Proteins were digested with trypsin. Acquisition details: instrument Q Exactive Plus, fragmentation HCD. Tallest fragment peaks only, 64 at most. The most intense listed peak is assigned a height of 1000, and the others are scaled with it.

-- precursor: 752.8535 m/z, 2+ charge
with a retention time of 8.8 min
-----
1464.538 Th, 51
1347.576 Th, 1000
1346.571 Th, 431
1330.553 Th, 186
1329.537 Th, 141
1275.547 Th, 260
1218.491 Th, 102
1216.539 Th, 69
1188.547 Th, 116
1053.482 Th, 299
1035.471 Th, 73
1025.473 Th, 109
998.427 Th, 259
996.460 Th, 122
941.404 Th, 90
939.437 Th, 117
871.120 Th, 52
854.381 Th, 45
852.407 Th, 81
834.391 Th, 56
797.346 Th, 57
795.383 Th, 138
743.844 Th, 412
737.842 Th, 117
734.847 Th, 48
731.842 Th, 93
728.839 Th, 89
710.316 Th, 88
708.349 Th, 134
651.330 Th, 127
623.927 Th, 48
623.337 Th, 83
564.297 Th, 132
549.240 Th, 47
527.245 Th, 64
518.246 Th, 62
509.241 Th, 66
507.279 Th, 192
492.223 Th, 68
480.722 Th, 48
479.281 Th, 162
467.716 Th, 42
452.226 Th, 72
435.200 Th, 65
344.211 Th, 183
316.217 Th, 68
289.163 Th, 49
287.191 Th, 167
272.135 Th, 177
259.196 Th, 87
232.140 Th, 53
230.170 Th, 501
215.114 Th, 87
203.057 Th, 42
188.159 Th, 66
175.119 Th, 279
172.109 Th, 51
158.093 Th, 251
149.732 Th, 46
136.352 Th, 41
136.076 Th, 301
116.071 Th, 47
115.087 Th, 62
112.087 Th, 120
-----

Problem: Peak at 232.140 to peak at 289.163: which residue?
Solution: Gap of 57.023 observed, consistent with residue mass 57.021 for glycine (G).

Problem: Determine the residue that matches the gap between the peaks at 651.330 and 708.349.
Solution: The difference is 57.019, which corresponds to glycine (G), residue mass 57.021.

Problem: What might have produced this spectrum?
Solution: (tmt)-GGYGSGSGSGGYGGR
Match probability: 99%
Could also be: none found

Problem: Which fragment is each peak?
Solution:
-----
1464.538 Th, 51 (?)
1347.576 Th, 1000 (?)
1346.571 Th, 431 (?)
1330.553 Th, 186 (?)
1329.537 Th, 141 (?)
1275.547 Th, 260 (?)
1218.491 Th, 102 (y14)
1216.539 Th, 69 (b12)
1188.547 Th, 116 (a12)
1053.482 Th, 299 (b11)
1035.471 Th, 73 (b11-H2O)
1025.473 Th, 109 (?)
998.427 Th, 259 (y12)
996.460 Th, 122 (b10)
941.404 Th, 90 (y11)
939.437 Th, 117 (b9)
871.120 Th, 52 (?)
854.381 Th, 45 (y10)
852.407 Th, 81 (b8)
834.391 Th, 56 (b8-H2O)
797.346 Th, 57 (y9)
795.383 Th, 138 (b7)
743.844 Th, 412 (prec-H2O²⁺)
737.842 Th, 117 (?)
734.847 Th, 48 (?)
731.842 Th, 93 (?)
728.839 Th, 89 (?)
710.316 Th, 88 (y8)
708.349 Th, 134 (b6)
651.330 Th, 127 (b5)
623.927 Th, 48 (?)
623.337 Th, 83 (a5)
564.297 Th, 132 (b4)
549.240 Th, 47 (y6-NH3)
527.245 Th, 64 (?)
518.246 Th, 62 (?)
509.241 Th, 66 (y5)
507.279 Th, 192 (b3)
492.223 Th, 68 (y5-NH3)
480.722 Th, 48 (?)
479.281 Th, 162 (a3)
467.716 Th, 42 (?)
452.226 Th, 72 (y4)
435.200 Th, 65 (y4-NH3)
344.211 Th, 183 (b2)
316.217 Th, 68 (a2)
289.163 Th, 49 (y3)
287.191 Th, 167 (b1)
272.135 Th, 177 (y3-NH3)
259.196 Th, 87 (a1)
232.140 Th, 53 (y2)
230.170 Th, 501 (tag ion)
215.114 Th, 87 (y2-NH3)
203.057 Th, 42 (?)
188.159 Th, 66 (?)
175.119 Th, 279 (y1)
172.109 Th, 51 (?)
158.093 Th, 251 (y1-NH3)
149.732 Th, 46 (?)
136.352 Th, 41 (?)
136.076 Th, 301 (imm. Y)
116.071 Th, 47 (?)
115.087 Th, 62 (?)
112.087 Th, 120 (imm. R-NH3)
-----

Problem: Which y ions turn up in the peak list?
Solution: y1, y2, y3, y4, y5, y8, y9, y10, y11, y12 and y14.

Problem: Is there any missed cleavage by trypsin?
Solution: No, none.